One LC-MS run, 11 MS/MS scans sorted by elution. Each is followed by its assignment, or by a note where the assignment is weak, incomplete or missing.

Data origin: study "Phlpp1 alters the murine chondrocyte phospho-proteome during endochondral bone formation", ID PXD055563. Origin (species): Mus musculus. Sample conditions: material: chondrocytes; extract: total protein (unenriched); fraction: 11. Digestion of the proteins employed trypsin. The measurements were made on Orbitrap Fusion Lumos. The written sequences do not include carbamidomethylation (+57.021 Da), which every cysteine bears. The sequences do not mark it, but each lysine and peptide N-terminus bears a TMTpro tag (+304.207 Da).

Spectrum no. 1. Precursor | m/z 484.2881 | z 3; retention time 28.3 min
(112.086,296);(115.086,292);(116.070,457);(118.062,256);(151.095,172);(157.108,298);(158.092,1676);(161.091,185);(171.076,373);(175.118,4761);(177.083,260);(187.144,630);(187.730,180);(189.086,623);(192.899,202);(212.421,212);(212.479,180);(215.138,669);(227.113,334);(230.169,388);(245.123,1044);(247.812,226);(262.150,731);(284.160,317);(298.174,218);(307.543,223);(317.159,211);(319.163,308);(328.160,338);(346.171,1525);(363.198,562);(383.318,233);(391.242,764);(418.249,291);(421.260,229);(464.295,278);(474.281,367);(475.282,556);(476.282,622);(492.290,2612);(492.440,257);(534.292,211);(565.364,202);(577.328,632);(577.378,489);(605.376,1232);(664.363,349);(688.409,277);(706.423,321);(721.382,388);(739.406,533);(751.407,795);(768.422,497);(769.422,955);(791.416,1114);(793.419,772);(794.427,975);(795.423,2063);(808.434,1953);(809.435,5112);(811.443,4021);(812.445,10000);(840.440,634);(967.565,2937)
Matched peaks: nothing assigned
Matches: unknown

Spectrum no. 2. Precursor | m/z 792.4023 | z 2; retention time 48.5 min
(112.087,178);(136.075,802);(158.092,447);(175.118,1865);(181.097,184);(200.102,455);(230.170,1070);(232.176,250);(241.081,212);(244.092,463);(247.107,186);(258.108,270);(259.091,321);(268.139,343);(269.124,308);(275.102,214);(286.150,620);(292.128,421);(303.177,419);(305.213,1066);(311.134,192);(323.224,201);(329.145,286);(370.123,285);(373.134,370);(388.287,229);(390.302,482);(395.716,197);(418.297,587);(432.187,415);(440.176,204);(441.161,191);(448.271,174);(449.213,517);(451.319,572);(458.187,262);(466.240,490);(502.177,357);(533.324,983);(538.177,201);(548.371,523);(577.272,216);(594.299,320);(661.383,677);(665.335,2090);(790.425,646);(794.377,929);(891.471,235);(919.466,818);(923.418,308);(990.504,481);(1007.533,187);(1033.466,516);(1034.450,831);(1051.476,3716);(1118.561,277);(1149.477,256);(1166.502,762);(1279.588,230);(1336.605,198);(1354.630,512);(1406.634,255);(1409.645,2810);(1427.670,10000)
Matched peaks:
1051.476: y8
665.335: y5
175.118: y1
305.213: cleaved tag
533.324: b2
794.377: y6
1034.450: y8-NH3
919.466: b5
136.075: immonium Y
1166.502: y9
661.383: b3
790.425: b4
286.150: y2-NH3
418.297: b1
449.213: y3-NH3
1033.466: y8-H2O
466.240: y3
390.302: a1
990.504: b6
244.092: DQ internal
200.102: AQ internal
158.092: y1-NH3
292.128: QY internal
303.177: y2
373.134: DQE internal
502.177: DQEE internal
259.091: EE internal
594.299: y4
923.418: y7
329.145: EAQ internal
1118.561: b7
258.108: QE internal
458.187: QEEA internal
1149.477: y9-NH3
891.471: a5
577.272: y4-NH3
241.081: EE-H2O internal
311.134: EAQ-H2O internal
112.087: immonium R-NH3
Matches:
- LDQEEAQYQR (99%)
PTMs: only the fixed ones; Theoretical neutral mass: 1582.7912 Da; Cleavages seen: 9 of 9; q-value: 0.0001

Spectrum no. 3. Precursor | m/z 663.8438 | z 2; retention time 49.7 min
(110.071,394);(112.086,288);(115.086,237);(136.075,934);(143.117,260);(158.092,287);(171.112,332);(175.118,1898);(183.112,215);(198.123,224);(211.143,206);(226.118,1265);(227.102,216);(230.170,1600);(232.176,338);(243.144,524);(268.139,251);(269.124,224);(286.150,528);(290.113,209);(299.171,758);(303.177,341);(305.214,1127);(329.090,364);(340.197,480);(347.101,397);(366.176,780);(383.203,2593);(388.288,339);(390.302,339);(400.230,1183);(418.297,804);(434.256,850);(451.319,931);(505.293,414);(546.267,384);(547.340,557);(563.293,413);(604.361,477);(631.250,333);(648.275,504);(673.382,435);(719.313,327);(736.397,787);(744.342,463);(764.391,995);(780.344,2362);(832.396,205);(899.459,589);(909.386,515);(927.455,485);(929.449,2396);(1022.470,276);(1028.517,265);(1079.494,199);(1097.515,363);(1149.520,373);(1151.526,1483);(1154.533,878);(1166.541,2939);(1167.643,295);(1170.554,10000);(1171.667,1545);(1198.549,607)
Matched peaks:
383.203: y3-NH3
780.344: y6
175.118: y1
400.230: y3
305.214: cleaved tag
764.391: b4
136.075: immonium Y
418.297: b1
736.397: a4
899.459: a5
547.340: b2
286.150: y2-NH3
909.386: y7
927.455: b5
604.361: b3
563.293: y4
347.101: EGC internal
546.267: y4-NH3
329.090: EGC-H2O internal
303.177: y2
390.302: a1
112.086: immonium R-NH3
158.092: y1-NH3
Matches:
- LEGCYPQR (99%)
PTMs: only the fixed ones; Theoretical neutral mass: 1325.6723 Da; Cleavages seen: 7 of 7; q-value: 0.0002

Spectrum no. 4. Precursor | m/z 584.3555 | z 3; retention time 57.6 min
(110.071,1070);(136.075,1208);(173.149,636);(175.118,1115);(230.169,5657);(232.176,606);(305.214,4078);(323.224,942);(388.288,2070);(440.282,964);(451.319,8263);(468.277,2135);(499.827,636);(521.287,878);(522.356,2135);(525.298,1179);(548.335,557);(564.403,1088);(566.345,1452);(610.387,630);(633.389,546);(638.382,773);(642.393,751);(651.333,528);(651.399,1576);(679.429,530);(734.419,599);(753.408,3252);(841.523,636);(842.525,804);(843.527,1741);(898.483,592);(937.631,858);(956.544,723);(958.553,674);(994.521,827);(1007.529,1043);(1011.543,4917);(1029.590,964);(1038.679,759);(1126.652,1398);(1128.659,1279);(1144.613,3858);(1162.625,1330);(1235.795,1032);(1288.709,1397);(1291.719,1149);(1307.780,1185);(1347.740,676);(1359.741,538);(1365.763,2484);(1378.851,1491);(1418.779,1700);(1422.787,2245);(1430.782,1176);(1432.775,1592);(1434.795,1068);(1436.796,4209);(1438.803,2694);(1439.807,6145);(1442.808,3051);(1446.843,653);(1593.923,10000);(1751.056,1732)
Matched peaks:
451.319: y1
305.214: cleaved tag
753.408: b4
468.277: b1
1751.056: precursor
566.345: y2
136.075: immonium Y
525.298: b2
440.282: a1
638.382: b3
642.393: y6²⁺
499.827: y3²⁺
610.387: a3
548.335: y2-H2O
633.389: y6-H2O²⁺
Matches:
- YGIDKDK (90%)
PTMs: only the fixed ones; Theoretical neutral mass: 1750.0447 Da; Cleavages seen: 6 of 6; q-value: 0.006

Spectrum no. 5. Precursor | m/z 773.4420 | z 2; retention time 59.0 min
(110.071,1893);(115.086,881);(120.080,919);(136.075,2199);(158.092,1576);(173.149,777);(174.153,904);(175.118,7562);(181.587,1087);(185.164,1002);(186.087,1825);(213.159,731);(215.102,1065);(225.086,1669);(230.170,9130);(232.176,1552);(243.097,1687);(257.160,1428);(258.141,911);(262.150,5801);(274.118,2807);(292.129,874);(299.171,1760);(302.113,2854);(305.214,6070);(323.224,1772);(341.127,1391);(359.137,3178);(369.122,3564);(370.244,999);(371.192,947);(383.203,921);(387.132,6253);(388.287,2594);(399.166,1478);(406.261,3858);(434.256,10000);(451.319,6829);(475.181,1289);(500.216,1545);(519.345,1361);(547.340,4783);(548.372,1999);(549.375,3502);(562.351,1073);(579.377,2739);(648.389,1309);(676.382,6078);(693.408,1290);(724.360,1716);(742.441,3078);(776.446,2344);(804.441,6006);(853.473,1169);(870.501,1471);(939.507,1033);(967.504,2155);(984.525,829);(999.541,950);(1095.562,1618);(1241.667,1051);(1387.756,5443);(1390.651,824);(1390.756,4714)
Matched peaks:
434.256: b1
451.319: y1
676.382: b3
305.214: cleaved tag
804.441: b4
547.340: b2
406.261: a1
742.441: y3
579.377: y2
776.446: a4
136.075: immonium Y
967.504: b5
1095.562: b6
870.501: y4
519.345: a2
648.389: a3
853.473: y4-NH3
562.351: y2-NH3
939.507: a5
999.541: y5
371.192: LEQ internal
Matches:
- ELEQYQK (99%)
PTMs: only the fixed ones; Theoretical neutral mass: 1544.8696 Da; Cleavages seen: 6 of 6; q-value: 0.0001

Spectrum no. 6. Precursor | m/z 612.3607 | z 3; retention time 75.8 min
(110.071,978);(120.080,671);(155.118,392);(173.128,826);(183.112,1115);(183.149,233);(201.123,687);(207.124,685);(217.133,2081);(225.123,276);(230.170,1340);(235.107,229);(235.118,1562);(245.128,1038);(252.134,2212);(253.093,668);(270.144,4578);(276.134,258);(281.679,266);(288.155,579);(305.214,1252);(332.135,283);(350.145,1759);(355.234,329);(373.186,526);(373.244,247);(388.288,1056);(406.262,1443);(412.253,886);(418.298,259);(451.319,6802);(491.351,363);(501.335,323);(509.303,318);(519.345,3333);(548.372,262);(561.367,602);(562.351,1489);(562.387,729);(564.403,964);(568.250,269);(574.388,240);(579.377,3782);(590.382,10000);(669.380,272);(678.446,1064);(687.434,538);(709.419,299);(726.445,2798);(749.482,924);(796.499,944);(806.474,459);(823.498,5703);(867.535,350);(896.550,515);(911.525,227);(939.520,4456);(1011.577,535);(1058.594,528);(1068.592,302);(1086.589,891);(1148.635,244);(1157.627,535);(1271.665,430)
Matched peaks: nothing assigned
Matches: no confident match

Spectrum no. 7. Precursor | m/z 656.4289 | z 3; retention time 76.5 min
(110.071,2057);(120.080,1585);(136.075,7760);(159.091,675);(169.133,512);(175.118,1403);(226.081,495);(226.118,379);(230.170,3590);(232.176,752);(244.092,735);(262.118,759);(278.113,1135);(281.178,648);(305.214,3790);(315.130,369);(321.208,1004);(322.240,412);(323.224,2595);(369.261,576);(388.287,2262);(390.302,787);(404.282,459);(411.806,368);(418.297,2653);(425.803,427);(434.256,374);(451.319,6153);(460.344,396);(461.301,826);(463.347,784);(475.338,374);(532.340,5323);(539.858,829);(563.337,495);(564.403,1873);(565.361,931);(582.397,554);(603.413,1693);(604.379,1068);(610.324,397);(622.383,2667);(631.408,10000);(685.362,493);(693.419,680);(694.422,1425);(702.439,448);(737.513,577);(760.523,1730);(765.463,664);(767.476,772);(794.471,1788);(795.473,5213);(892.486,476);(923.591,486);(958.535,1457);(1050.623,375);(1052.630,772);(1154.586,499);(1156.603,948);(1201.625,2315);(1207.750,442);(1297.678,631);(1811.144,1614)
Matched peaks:
451.319: y1
305.214: cleaved tag
564.403: y2
760.523: y4
604.379: b5²⁺
539.858: b4²⁺
737.513: b1
369.261: b1²⁺
702.439: b7²⁺
1207.750: b5
425.803: b2²⁺
475.338: b3²⁺
Matches:
- KIVEEPVLK (90%)
PTMs: only the fixed ones; Theoretical neutral mass: 1966.2648 Da; Cleavages seen: 7 of 8; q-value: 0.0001
Probably mixed in: INVYYNEAAGNK (3+, m/z 655.36): b2 532.340, y2 565.361, y3 622.383, b3 631.408, y4 693.419, b4 794.471

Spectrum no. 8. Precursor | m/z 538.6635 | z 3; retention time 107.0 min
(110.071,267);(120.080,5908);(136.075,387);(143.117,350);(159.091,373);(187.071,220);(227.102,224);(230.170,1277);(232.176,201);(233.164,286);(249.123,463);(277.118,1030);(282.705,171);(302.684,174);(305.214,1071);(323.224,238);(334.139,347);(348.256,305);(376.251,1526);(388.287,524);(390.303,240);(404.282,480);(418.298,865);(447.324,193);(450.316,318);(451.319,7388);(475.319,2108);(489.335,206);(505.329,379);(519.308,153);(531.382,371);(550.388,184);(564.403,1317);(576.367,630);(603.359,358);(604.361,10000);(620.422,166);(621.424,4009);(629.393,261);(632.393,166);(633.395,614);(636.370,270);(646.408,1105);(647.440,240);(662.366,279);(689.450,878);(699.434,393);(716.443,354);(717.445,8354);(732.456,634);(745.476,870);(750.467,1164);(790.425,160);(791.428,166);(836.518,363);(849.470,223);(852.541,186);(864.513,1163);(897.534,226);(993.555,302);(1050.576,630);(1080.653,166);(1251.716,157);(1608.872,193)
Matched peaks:
717.445: b4
451.319: y1
120.080: immonium F
564.403: y2
646.408: b3
305.214: cleaved tag
689.450: a4
418.298: b1
1050.576: b7
699.434: b4-H2O
531.382: b2
334.139: ADF internal
390.303: a1
897.534: y5
187.071: DA internal
282.705: y2²⁺
Matches:
- ILDAADFIK (75%)

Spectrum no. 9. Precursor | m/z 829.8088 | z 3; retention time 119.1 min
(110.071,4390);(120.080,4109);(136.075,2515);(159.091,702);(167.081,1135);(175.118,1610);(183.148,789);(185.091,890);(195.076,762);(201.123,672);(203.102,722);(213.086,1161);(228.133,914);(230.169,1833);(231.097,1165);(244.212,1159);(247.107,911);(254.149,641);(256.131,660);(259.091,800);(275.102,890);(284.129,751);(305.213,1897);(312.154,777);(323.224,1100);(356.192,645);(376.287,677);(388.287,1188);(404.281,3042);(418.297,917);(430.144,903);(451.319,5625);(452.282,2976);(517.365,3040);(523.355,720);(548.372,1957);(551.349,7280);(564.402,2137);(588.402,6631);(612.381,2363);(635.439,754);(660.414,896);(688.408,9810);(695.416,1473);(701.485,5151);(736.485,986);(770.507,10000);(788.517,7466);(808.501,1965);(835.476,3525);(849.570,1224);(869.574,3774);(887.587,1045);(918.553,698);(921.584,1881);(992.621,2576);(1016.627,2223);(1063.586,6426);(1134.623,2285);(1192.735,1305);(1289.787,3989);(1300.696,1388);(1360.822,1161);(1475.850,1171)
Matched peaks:
688.408: b3
551.349: b2
1063.586: b6
110.071: immonium H
120.080: immonium F
1289.787: y12-CH4SO
835.476: b4
452.282: b1
992.621: y9-CH4SO
612.381: y5
1134.623: b7
808.501: y7-CH4SO
305.213: cleaved tag
921.584: y8-CH4SO
175.118: y1
695.416: y6-CH4SO
1300.696: b9-H2O
1192.735: y11-CH4SO
1475.850: y14-CH4SO
1360.822: y13-CH4SO
660.414: a3
523.355: a2
Matches:
- FVHFIDAPSLALIM[Oxidation]PIVQR (90%)
PTMs: oxidation on M14; Theoretical neutral mass: 2486.4044 Da; Cleavages seen: 8 of 18; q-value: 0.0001

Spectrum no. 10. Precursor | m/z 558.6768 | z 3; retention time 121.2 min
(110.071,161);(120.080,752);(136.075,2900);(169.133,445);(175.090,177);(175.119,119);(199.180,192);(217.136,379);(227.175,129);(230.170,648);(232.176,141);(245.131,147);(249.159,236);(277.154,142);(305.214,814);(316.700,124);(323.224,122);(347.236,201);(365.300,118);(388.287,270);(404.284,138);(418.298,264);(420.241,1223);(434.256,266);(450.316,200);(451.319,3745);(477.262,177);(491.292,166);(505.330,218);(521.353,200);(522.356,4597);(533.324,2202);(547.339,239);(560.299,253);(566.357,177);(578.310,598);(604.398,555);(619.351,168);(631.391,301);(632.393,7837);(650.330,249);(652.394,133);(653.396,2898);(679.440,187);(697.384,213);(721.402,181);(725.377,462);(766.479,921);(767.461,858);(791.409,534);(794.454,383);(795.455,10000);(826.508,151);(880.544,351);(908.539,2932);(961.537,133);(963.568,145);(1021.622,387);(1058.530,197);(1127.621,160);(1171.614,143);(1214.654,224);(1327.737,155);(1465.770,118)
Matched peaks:
795.455: b4
632.393: b3
522.356: y2
451.319: y1
908.539: b5
136.075: immonium Y
653.396: y3
533.324: b2
420.241: b1
766.479: y4
767.461: a4
305.214: cleaved tag
604.398: a3
1021.622: b6
217.136: LM-CO internal
880.544: a5
249.159: YI-CO internal
505.330: a2
199.180: IL-CO internal
245.131: LM internal
277.154: YI internal
227.175: IL internal
Matches:
- DLVYILMAK (99%)
PTMs: only the fixed ones; Theoretical neutral mass: 1673.0083 Da; Cleavages seen: 8 of 8; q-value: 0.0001

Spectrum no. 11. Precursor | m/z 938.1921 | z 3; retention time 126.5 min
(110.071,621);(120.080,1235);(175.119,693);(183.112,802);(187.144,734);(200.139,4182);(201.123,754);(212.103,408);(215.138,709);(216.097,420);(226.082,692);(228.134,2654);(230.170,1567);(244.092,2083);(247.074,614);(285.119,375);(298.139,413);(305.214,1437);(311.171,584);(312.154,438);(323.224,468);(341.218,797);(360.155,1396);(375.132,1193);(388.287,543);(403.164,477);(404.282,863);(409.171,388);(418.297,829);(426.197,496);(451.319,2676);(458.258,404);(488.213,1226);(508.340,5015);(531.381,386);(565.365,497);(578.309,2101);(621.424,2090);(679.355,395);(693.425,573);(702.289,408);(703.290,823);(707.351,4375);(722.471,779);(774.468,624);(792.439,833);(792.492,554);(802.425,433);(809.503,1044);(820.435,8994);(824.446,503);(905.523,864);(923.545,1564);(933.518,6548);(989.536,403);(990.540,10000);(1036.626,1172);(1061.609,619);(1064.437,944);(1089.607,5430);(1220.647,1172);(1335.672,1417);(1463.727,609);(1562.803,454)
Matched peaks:
990.540: b7
820.435: b5
933.518: b6
1089.607: b8
508.340: y2
707.351: b4
200.139: QV-CO internal
451.319: y1
228.134: QV internal
578.309: b3
621.424: y3
244.092: DQ internal
923.545: y6
305.214: cleaved tag
1335.672: b10
375.132: MDQ internal
1036.626: y7
1220.647: b9
809.503: y5
905.523: a6
792.439: a5
183.112: VT-H2O internal
341.218: IIN internal
722.471: y4
201.123: VT internal
187.144: TI-CO internal
215.138: TI internal
1061.609: a8
247.074: MD internal
1463.727: b11
403.164: GVMD internal
1562.803: b12
802.425: b5-H2O
216.097: DQ-CO internal
679.355: a4
Matches:
- GTDELLGVMDQVTIINSTLGK (99%)
PTMs: only the fixed ones; Theoretical neutral mass: 2811.5549 Da; Cleavages seen: 17 of 20; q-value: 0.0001